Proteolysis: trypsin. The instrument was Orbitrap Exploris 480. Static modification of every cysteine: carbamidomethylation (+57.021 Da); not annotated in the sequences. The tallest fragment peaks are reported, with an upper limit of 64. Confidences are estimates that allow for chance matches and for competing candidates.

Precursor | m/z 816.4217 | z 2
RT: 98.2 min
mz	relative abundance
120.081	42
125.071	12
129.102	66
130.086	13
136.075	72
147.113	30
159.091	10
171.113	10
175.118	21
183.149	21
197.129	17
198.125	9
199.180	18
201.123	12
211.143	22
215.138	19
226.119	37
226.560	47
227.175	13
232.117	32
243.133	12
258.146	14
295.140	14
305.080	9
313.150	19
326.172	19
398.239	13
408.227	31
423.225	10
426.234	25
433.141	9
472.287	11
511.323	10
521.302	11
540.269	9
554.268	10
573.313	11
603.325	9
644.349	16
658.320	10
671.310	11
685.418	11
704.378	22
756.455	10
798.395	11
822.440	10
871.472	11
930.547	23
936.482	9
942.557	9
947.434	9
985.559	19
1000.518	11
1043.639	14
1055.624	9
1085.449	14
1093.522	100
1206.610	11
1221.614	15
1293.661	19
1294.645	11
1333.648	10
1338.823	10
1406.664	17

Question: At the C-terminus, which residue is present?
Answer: Lysine, K.

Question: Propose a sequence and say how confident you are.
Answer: LPQSIPEALEMFEK
Confidence: secure, 99%
Alternatives: n/a

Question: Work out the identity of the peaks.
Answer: 120.081 is F immonium, 129.102 is y1-H2O, 130.086 is y1-NH3, 147.113 is y1, 183.149 is a2, 211.143 is b2, 258.146 is y2-H2O, 295.140 is int PQS-H2O, 313.150 is int PQS, 398.239 is a4, 408.227 is b4-H2O, 423.225 is y3, 426.234 is b4, 521.302 is b5-H2O, 540.269 is int PEALE, 554.268 is y4, 671.310 is int PEALEM, 1093.522 is y9, 1206.610 is y10, 1293.661 is y11

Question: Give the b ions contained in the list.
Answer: b2 and b4.